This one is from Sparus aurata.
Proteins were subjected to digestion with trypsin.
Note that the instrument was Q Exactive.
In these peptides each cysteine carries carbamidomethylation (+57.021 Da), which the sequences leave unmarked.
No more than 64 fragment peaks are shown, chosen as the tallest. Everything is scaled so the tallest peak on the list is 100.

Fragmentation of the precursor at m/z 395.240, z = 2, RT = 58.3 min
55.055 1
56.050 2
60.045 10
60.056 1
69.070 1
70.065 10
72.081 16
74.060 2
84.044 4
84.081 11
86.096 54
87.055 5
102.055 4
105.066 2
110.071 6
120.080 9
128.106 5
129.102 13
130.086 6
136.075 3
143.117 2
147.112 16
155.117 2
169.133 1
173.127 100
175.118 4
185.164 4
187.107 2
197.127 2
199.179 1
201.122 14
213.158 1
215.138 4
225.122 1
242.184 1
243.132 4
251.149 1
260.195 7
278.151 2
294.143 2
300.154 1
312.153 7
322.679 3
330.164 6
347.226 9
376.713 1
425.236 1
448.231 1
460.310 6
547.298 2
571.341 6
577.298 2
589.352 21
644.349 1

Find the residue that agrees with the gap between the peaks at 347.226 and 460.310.
That is a gap of 113.084, so it matches leucine or isoleucine (L/I) (residue mass 113.084).

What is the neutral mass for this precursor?
(m/z − 1.00728) × 2 = 788.465 Da.

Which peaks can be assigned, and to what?
a(1) 60.045 | Imm-E-H2O 84.044 | Imm-K-NH3 84.081 | Imm-L/I 86.096 | Imm-E 102.055 | y(1)-H2O 129.102 | y(1)-NH3 130.086 | y(1) 147.112 | a(2) 173.127 | b(2) 201.122 | internal IE-CO 215.138 | internal IE-H2O 225.122 | y(2)-H2O 242.184 | internal IE 243.132 | y(2) 260.195 | b(3)-H2O 312.153 | b(3) 330.164 | y(3) 347.226 | b(4)-H2O 425.236 | y(4) 460.310 | y(5)-H2O 571.341 | y(5) 589.352

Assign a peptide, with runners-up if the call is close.
SIELSLK (0.90); or LSEISLK (0.05)

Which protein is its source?
Nuclear GTPase SLIP-GC-like (LOC115575308, A0A671Y207), residues 785 to 791.

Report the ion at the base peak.
m/z 173.127 is identified as a(2), representing the first 2 residues (SI), charge 1+, minus CO.

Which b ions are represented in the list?
b2 and b3.

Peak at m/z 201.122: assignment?
m/z 201.122: b(2), the first 2 residues (SI), charge 1+.